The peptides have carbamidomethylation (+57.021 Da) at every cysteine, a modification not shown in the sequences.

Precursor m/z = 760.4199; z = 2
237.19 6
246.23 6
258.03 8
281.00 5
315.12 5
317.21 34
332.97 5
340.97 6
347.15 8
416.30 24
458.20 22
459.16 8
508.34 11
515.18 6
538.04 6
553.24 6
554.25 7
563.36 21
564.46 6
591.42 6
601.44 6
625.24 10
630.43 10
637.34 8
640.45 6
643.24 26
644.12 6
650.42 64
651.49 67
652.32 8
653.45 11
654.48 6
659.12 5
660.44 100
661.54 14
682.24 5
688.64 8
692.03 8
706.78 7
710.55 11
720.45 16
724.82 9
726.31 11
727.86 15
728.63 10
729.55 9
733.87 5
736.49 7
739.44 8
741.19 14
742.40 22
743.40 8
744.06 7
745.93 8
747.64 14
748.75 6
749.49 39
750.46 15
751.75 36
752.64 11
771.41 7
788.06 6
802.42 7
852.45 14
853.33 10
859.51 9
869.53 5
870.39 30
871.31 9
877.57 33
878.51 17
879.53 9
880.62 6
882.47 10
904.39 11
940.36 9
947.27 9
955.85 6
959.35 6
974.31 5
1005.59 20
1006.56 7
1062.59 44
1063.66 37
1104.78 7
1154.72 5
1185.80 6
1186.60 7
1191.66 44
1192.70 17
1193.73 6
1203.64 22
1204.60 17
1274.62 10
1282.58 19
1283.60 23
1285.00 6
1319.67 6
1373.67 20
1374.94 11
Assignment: SLQEGQQVSFVAVK
Match confidence: very strong, 99%
PTMs: none | Formula: C67H110N18O22 | Mass error: +13.8 ppm | Matched intensity: 61% | Backbone bonds with an ion: 12 of 13 | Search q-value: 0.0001 | Observed mass: 1518.825 Da
Assigned peaks:
660.44 → y12^2
651.49 → y12-H2O^2
650.42 → y6
1062.59 → y10
1191.66 → y11
749.49 → y7
1063.66 → y10 M+1
751.75 → precursor-H2O^2
317.21 → y3
877.57 → y8
870.39 → b8
643.24 → b6
416.30 → y4
458.20 → b4
1203.64 → b11
563.36 → y5
1005.59 → y9
1373.67 → b13
878.51 → y8 M+1
1192.70 → y11 M+1
1204.60 → b11 M+1
750.46 → y7 M+1
852.45 → b8-H2O
625.24 → b6-H2O
1274.62 → b12
940.36 → b9-NH3
859.51 → y8-H2O
871.31 → b8 M+1
459.16 → b4 M+1
1186.60 → b11-NH3
1006.56 → y9 M+1
771.41 → b7
515.18 → b5
1319.67 → y12
644.12 → b6 M+1
564.46 → y5 M+1
246.23 → y2

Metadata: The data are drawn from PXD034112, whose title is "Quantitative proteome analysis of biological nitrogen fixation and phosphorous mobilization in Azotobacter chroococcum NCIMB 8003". Experimental condition: organism: Azotobacter chroococcum; strain: NCIMB 8003; material: cells. Proteins were proteolysed with trypsin. Run on Orbitrap Fusion, fragmented with CID. Fragment m/z values are accurate only to about 0.5.